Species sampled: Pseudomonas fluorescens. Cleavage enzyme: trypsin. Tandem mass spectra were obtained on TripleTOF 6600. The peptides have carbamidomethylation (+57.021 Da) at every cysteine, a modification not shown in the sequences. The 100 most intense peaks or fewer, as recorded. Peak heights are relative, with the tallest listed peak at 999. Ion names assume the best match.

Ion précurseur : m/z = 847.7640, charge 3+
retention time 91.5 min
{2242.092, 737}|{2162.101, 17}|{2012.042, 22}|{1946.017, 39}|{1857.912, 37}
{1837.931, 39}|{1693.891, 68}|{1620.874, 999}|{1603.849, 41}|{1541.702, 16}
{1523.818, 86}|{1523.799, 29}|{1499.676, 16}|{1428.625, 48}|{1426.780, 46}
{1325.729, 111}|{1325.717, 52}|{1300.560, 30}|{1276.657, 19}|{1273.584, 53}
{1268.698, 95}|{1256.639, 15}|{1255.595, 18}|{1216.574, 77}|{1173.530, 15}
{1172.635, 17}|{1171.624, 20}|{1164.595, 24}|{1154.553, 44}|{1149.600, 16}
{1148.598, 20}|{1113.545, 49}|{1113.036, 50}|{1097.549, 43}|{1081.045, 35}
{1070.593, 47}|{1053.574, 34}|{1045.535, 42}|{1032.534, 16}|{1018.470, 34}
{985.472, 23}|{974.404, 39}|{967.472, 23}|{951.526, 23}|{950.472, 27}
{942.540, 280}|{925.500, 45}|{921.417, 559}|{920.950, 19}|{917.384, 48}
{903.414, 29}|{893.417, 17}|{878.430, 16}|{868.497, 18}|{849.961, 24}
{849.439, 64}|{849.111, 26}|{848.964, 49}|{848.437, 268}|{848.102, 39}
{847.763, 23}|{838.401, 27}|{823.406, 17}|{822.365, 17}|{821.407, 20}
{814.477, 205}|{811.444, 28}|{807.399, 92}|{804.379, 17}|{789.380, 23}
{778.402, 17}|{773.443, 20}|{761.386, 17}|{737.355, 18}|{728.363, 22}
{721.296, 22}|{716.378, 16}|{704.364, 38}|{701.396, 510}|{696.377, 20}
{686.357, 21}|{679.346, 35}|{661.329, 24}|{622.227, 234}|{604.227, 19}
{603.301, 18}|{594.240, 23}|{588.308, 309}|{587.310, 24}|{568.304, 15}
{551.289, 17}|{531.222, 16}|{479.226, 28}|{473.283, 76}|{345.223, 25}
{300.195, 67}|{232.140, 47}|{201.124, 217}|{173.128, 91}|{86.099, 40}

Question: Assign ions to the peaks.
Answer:
mz,ion
86.099,imm. L/I
173.128,a2
201.124,b2
232.140,y2
300.195,b3
345.223,y3
473.283,y4
588.308,y5
622.227,int. PSGYGC
686.357,b7-H2O
701.396,y6
704.364,b7
761.386,b8
814.477,y7
847.763,p+++
848.102,p+++ iso1
893.417,a9
903.414,b9-H2O
921.417,b9
925.500,y8-NH3
942.540,y8
1018.470,b10
1053.574,y9-NH3
1070.593,y9
1113.036,y21-NH3++
1113.545,y21-NH3++ iso1
1171.624,y10
1172.635,y10 iso1
1216.574,b12
1255.595,b13-H2O
1268.698,y11
1273.584,b13
1325.717,y12
1426.780,y13
1523.818,y14
1603.849,y15-NH3
1620.874,y15
1837.931,y17
2242.092,y21

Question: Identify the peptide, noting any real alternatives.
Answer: SIVPSGYGCPPTGPTQQLLDQLGR (99%)

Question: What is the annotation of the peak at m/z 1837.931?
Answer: The ion y17 accounts for m/z 1837.931: the last 17 residues (GCPPTGPTQQLLDQLGR), charge 1+.